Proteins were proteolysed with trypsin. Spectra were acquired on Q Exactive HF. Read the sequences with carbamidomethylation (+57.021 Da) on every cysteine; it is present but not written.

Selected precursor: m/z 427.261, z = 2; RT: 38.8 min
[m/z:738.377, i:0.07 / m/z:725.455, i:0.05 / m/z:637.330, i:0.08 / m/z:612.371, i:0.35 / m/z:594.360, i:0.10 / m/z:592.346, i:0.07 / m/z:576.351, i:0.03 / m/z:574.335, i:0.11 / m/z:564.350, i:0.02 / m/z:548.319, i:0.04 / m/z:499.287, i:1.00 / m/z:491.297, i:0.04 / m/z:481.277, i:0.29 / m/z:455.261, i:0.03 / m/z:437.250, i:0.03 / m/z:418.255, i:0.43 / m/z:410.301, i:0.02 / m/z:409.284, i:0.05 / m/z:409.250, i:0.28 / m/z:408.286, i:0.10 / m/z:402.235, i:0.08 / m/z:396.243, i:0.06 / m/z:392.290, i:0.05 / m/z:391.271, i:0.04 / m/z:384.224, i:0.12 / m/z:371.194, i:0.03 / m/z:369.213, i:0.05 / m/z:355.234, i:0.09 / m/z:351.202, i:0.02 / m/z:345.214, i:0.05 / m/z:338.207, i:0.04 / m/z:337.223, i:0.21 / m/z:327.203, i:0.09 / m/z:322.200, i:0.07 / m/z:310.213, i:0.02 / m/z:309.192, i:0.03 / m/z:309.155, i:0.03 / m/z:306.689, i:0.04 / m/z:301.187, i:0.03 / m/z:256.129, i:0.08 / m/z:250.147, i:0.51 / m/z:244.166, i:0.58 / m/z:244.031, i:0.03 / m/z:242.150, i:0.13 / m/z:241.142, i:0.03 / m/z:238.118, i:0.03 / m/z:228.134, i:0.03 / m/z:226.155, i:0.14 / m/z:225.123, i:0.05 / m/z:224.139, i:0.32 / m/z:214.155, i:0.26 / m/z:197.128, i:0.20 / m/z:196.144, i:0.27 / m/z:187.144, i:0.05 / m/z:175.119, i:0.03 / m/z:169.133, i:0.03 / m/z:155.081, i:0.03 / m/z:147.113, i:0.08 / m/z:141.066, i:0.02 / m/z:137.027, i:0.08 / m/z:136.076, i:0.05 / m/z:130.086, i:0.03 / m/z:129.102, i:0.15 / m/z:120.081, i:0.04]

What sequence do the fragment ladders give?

The precursor ion at m/z 427.261 carries charge 2+, so its neutral mass is 852.507 Da.

For the y series, read from the C-terminus and start from water plus a proton (19.018):
y1 147.113: +128.095 = K
y2 244.166: +97.053 = P
y3 345.214: +101.048 = T
y4 402.235: +57.021 = G
y5 499.287: +97.052 = P
y6 612.371: +113.084 = L/I
y7 725.455: +113.084 = L/I
Delta mass, final y ion to intact peptide (MH+): 128.06 = Q

b ions: N-terminus first, starting mass one proton (1.007):
b2 242.150: +241.143 = a mass that would fit L/I + Q
b3 355.234: +113.084 = L/I

The peptide QLLPGTPK is the match, with a theoretical mass of 852.507 Da. Telling L from I takes more than these masses.

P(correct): 0.99
Fragment matches: y1-H2O = 129.102, y1-NH3 = 130.086, y1 = 147.113, internal PG = 155.081, a2 = 214.155, b2-H2O = 224.139, b2-NH3 = 225.123, y2-H2O = 226.155, internal PGT-H2O = 238.118, y5-H2O++ = 241.142, b2 = 242.150, y2 = 244.166, y5++ = 250.147, internal PGT = 256.129, y6++ = 306.689, y3-H2O = 327.203, b3-H2O = 337.223, b3-NH3 = 338.207, y3 = 345.214, b3 = 355.234, internal LPGT = 369.213, y4-H2O = 384.224, y4 = 402.235, prec-H2O++ = 418.255, y5-H2O = 481.277, b5-H2O = 491.297, y5 = 499.287, b6-H2O = 592.346, y6-H2O = 594.360, y6 = 612.371, y7 = 725.455